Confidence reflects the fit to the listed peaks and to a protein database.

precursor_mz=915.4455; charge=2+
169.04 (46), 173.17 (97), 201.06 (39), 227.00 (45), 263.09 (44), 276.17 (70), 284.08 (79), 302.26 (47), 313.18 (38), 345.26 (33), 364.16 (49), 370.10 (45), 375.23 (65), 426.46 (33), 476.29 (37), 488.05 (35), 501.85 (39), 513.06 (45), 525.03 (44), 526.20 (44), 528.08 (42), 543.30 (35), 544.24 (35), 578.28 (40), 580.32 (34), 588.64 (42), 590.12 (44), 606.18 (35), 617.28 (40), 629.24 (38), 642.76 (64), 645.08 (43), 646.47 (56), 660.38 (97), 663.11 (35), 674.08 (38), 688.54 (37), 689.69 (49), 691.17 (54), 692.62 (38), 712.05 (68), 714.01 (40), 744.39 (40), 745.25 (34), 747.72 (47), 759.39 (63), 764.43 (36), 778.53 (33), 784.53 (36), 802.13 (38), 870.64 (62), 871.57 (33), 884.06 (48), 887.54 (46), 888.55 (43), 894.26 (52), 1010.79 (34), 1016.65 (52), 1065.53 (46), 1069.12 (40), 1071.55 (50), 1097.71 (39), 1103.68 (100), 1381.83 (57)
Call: SITM(ox)DYSEQVTAIVEK
Confidence: 0.99
Formula: C78H128N18O30S; Monoisotopic mass: 1828.8764 Da; Precursor error: +0.0 ppm; Intensity explained: 26%; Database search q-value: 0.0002; From protein: Uncharacterized protein (Ccel_3122, B8I087); Residues: 65-80; Measured neutral mass: 1828.876 Da
Peak annotations:
a2 173.17
b2 201.06
y2 276.17
b3 302.26
y3 375.23
y6 660.38
y7 759.39
y8 887.54
y9 1016.65
b9 1071.55
y10 1103.68
y12 1381.83

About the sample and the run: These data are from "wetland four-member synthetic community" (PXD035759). Conditions of this sample: organism: Ruminiclostridium cellulolyticum + Desulfovibrio vulgaris + Methanospirillum hungatei + Methanosaeta concilii; strain: H10 + Hildenborough + JF-1 + GP6; material: cells (quad-culture cell pellet); medium: modified VM medium with 10 g/L cellulose. Peptides were generated by digestion with trypsin. The mass spectrometer used was LTQ Orbitrap Elite, with HCD as the fragmentation method. The fragment scans are low resolution (about ±0.5 m/z).